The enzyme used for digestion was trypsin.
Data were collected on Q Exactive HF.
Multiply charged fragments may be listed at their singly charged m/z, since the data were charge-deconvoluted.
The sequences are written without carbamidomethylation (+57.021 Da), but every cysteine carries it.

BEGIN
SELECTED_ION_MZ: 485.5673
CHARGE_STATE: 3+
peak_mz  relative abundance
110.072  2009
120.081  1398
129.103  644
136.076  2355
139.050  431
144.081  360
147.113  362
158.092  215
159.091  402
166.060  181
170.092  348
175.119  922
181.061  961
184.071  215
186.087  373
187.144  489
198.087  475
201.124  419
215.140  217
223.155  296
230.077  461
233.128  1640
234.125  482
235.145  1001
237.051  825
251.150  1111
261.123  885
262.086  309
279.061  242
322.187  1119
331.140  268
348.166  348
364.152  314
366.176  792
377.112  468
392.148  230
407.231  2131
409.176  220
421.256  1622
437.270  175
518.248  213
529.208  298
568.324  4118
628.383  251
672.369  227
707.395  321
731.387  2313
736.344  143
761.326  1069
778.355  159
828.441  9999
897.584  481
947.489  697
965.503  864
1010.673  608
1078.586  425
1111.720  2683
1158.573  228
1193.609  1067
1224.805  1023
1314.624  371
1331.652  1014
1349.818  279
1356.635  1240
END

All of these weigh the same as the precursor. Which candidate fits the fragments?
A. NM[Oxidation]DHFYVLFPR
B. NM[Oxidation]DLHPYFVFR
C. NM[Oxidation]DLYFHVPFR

(B)

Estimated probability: 0.99
Fragment assignments: 175.119 y1; 322.187 y2; 421.256 y3; 568.324 y4; 731.387 y5; 828.441 y6; 965.503 y7; 1078.586 y8; 1193.609 y9; 262.086 b2; 377.112 b3; 158.092 y1-NH3; 198.087 b2-CH4SO; 223.155 int LH-CO; 233.128 int PY-CO; 251.150 int LH; 261.123 int PY; 366.176 int DLH; 110.072 Imm-H; 120.081 Imm-F; 136.076 Imm-Y